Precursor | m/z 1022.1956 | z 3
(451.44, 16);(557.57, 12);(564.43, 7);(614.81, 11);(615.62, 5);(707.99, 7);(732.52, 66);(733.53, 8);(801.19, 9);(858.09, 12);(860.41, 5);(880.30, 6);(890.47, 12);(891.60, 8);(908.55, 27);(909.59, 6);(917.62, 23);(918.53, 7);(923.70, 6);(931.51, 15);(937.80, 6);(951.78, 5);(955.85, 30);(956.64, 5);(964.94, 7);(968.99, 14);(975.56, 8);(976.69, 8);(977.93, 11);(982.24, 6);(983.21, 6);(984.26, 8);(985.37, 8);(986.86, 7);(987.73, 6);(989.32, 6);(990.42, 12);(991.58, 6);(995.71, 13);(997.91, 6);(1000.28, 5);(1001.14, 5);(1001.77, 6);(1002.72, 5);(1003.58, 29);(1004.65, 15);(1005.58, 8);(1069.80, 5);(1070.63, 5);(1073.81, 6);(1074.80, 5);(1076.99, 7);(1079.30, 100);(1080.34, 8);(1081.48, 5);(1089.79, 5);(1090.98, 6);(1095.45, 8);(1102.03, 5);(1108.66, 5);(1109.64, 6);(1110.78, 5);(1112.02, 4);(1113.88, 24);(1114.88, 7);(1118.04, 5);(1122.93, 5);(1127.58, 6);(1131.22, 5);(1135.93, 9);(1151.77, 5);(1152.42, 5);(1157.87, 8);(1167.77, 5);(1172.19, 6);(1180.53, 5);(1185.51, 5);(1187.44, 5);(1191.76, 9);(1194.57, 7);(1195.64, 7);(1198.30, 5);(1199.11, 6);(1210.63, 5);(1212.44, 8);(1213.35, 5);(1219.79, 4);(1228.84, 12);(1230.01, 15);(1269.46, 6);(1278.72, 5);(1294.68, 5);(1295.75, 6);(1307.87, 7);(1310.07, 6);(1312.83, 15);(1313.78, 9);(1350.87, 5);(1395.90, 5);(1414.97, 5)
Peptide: TEFTQGMILPTMNGESVDPVGQPALK(+304.21) (prob. 99%)
Elemental formula: C128[13C]7H219N31[15N]2O43S2
Bonds covered: 13 of 25
From protein: Activator of 90 kDa heat shock protein ATPase homolog 1 (AHSA1, O95433)
Protein positions: 157-182
Organism: Homo sapiens
Observed mass: 3063.565 Da
Order taken from the database: T1-Q5, G6-M7, L9-T11, G14-E15, S16-V17, P19-V20, G21-Q22, P23-A24
Assignments:
451.44 y1
564.43 y2
732.52 y4
917.62 y6
1113.88 y8
557.57 y8^2
1228.84 y9
1414.97 y11
801.19 y13^2
858.09 y14^2
923.70 y15^2
1079.30 y18^2
1135.93 y19^2
1230.01 y21^2
908.55 b8
1219.79 b11
890.47 b8-H2O
1003.58 b9-H2O
733.53 y4 isotope
891.60 b8-H2O isotope
909.59 b8 isotope
918.53 y6 isotope
1004.65 b9-H2O isotope
1114.88 y8 isotope

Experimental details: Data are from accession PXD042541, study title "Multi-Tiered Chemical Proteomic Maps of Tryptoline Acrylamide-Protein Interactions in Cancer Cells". organism=Homo sapiens. Sample conditions: strain: Ramos; material: cells. Protease used: trypsin. Fragmentation = CID. MS2 resolution: low (0.5 m/z tolerance).